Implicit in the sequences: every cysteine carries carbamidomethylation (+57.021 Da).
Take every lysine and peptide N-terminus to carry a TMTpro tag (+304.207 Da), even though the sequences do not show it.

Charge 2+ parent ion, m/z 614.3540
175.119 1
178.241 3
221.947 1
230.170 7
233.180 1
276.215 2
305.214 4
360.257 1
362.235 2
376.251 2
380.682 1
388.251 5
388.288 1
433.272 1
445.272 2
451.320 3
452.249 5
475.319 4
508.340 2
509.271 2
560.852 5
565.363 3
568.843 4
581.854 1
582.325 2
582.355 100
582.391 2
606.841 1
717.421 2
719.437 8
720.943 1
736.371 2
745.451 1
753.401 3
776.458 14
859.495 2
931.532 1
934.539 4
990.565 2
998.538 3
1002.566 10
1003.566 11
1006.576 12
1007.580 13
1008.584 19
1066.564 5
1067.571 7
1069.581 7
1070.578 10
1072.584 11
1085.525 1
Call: M[Oxidation]GPGGGK (90%)
Mods: oxidation on M1
Formula: C40[13C]14H92N10[15N]4O15S
Calculated mass: 1226.6938 Da
Precursor error: -0.3 ppm
Share of listed intensity explained: 45%
Bond coverage: 5 of 6
Residues whose order the peaks leave open: P3-G4
Marked peaks: 451.320 = y1 | 508.340 = y2 | 565.363 = y3 | 719.437 = y5 | 776.458 = y6 | 452.249 = b1 | 509.271 = b2 | 445.272 = b2-CH4SO | 582.355 = precursor-CH4SO++ | 305.214 = intact tag

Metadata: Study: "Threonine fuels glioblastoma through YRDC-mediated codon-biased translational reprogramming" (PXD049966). The sample was prepared from Homo sapiens. Cell pellets lysed in NP-40 buffer with protease and phosphatase inhibitors; 50 µg protein trypsin-digested, TMTpro labelled, fractionated, and analysed on an Orbitrap Fusion Lumos with MS2 acquisition. Recorded for this sample: strain: GSC456; material: glioblastoma stem cells; health: glioblastoma; fraction: 04. Digestion protease: trypsin. The fragmentation method was HCD, and the measurements were made on Orbitrap Fusion Lumos.